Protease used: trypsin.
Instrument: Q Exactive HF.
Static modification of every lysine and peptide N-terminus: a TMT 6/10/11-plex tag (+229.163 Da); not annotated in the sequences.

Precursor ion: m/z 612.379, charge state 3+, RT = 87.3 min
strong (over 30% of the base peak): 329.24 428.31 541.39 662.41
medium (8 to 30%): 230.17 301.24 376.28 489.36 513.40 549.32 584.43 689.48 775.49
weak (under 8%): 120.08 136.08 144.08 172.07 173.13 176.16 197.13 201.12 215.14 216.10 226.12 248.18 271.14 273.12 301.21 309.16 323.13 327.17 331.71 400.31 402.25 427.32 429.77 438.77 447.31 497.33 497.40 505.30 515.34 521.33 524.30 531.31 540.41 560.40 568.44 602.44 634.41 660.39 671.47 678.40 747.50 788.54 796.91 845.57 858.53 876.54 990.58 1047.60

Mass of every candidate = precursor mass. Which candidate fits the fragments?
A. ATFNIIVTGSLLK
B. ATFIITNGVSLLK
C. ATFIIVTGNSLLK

Answer: B, ATFIITNGVSLLK.

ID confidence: confident
Identified fragments: F immonium = 120.08; cleaved tag = 230.17; internal NGV = 271.14; internal TNG = 273.12; b1 = 301.21; y1 = 376.28; b2 = 402.25; y2 = 489.36; a3 = 521.33; b3-H2O = 531.31; b3 = 549.32; y3-H2O = 584.43; y3 = 602.44; a4 = 634.41; b4 = 662.41; y4-H2O = 671.47; y4 = 689.48; a5 = 747.50; b5 = 775.49; y5 = 788.54; y6 = 845.57; b6-H2O = 858.53; b6 = 876.54; b7 = 990.58; b8 = 1047.60